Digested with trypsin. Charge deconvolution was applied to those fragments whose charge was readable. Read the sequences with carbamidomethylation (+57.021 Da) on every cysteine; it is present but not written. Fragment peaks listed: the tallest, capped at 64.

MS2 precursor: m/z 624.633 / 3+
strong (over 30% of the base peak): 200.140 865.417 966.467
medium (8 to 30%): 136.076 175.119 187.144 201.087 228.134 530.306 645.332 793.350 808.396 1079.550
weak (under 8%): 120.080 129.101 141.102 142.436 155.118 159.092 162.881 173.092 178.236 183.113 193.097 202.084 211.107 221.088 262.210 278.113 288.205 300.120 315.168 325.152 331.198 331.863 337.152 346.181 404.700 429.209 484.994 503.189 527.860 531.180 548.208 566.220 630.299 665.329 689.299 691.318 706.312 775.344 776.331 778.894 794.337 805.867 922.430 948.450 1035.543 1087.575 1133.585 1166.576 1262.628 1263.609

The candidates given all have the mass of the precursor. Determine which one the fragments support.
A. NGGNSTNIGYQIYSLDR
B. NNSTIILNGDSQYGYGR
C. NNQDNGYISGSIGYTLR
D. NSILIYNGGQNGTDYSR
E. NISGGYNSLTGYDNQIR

Best fit: E
Compare the matched b and y ions: 1 for A, 2 for B, 2 for C, 3 for D and 15 for E.

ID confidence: firm, 99%
Annotation: 175.119 y1, 288.205 y2, 530.306 y4, 645.332 y5, 808.396 y6, 404.700 y6(2+), 865.417 y7, 966.467 y8, 1079.550 y9, 1166.576 y10, 228.134 b2, 315.168 b3, 429.209 b5, 706.312 b7, 793.350 b8, 948.450 y8-H2O, 1262.628 y11-H2O, 1263.609 y11-NH3, 211.107 b2-NH3, 689.299 b7-NH3, 775.344 b8-H2O, 776.331 b8-NH3, 200.140 a2, 202.084 int NS, 278.113 int YN, 136.076 imm. Y